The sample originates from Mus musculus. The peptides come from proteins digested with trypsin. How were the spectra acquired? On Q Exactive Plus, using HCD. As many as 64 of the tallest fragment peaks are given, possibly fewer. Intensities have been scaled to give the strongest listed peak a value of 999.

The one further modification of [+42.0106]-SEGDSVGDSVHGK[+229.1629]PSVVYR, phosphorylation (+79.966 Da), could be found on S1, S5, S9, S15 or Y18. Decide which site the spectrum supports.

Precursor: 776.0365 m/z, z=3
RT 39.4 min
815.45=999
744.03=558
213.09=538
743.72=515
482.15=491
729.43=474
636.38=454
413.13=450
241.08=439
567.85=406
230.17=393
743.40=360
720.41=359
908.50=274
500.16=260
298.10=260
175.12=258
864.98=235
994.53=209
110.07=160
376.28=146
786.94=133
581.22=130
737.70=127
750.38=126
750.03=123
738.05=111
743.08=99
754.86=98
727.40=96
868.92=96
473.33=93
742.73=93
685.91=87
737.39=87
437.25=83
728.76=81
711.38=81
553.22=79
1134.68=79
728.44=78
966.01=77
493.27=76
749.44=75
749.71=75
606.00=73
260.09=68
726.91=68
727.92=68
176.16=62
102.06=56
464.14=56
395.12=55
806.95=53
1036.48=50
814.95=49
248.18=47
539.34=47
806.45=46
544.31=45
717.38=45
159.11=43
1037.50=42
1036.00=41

Result: site S1, [+42.0106]-S[+79.9663]EGDSVGDSVHGK[+229.1629]PSVVYR. The assignment to S1 agrees with y15++ at 908.50, y16++ at 966.01 and y17++ at 994.53, while the assignment to S5 does not. ion(s): y11++ at 729.43, y13++ at 815.45 and y15++ at 908.50 | fits: S1 | does not fit: S9. Localization to S1 is in line with y9++ at 636.38, y11++ at 729.43 and y13++ at 815.45; localization to S15 is not.

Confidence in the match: 99%
Peak labels:
175.12,y1
437.25,y3
720.41,y6
539.34,y7++
1134.68,y8
567.85,y8++
636.38,y9++
685.91,y10++
729.43,y11++
786.94,y12++
815.45,y13++
864.98,y14++
908.50,y15++
966.01,y16++
994.53,y17++
806.45,y13-H2O++
806.95,y13-NH3++
241.08,b2-H3PO4
298.10,b3-H3PO4
413.13,b4-H3PO4
500.16,b5-H3PO4
754.86,b13-H3PO4++
260.09,internal GDS
102.06,immonium E
110.07,immonium H
230.17,whole tag